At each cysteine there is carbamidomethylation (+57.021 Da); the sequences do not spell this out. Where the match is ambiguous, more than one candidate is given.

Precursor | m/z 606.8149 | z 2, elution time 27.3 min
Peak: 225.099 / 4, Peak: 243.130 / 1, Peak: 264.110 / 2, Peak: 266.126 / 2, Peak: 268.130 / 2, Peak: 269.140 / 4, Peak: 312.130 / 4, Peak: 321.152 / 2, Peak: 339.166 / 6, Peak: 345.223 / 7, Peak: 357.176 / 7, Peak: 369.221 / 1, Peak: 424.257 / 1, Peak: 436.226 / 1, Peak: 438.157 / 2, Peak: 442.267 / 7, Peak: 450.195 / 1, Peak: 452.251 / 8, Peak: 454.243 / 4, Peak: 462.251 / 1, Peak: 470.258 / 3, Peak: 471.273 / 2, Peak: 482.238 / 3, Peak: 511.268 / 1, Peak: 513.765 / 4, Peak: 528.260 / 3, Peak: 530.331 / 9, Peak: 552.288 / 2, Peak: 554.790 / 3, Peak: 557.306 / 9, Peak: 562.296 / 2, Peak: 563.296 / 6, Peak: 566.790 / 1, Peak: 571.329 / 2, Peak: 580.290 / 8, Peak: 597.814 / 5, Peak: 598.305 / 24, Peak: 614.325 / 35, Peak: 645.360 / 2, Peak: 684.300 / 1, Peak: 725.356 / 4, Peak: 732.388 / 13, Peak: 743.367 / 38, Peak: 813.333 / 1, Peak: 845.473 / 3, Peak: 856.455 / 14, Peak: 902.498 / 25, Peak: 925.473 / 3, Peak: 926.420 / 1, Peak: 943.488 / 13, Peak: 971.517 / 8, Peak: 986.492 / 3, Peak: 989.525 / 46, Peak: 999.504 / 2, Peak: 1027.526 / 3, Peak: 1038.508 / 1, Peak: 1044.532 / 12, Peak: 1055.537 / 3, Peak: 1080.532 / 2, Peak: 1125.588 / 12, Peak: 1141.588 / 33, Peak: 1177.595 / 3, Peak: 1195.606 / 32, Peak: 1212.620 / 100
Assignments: y3+ +GLR 345.223, y5+ +PD 557.306, y6+ +G 614.325, y7+ +E 743.367, y8+ +I 856.455, y9+ +S 943.488, y10+ +T 1044.532, y11+ +P 1141.588, b4+ 357.176, b5+ +I 470.258, b11+ 1038.508, y7-H2O+ 725.356, y9-H2O+ 925.473, y10-H2O++ 513.765, y11-H2O++ 562.296, b4-H2O+ 339.166, b5-H2O+ 452.251, a5+ 442.267, prec-H2O++ 597.814, prec-NH3++ 598.305, prec+ 1212.620
Possible identities:
  APTSIEGPDGLR: secure, 99%
PTMs: none | Formula: C51H85N15O19 | Theoretical neutral mass: 1211.6146 Da | Mass error: +0.5 ppm | Intensity explained: 59% | Backbone bonds with an ion: 9 of 11 | Protein: Uncharacterized protein (CCNA_00499, A0A0H3C4U1) | Protein positions: 103-114 | Neutral mass: 1211.615 Da | Stretches of unproven order: P8-D9, G10-L11
Probably co-isolated: SHSGISDELLR [z=2] - b2+ 225.099, b3+ 312.130, b5+ 482.238, y4+ 530.331, y5+ 645.360, y6+ 732.388, b8+ 813.333, y7+ 845.473, y8+ 902.498, b9+ 926.420, y9+ 989.525

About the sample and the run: Sample origin: Caulobacter vibrioides NA1000. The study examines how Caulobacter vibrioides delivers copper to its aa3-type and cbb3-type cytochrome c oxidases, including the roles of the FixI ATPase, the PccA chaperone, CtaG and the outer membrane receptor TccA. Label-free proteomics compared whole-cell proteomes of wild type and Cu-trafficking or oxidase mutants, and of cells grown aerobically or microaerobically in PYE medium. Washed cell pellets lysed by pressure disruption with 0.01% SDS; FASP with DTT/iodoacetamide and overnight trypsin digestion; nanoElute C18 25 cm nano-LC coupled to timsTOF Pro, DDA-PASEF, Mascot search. The sample: strain: NA1000; material: whole cells. The digestion used trypsin. The instrument was timsTOF Pro.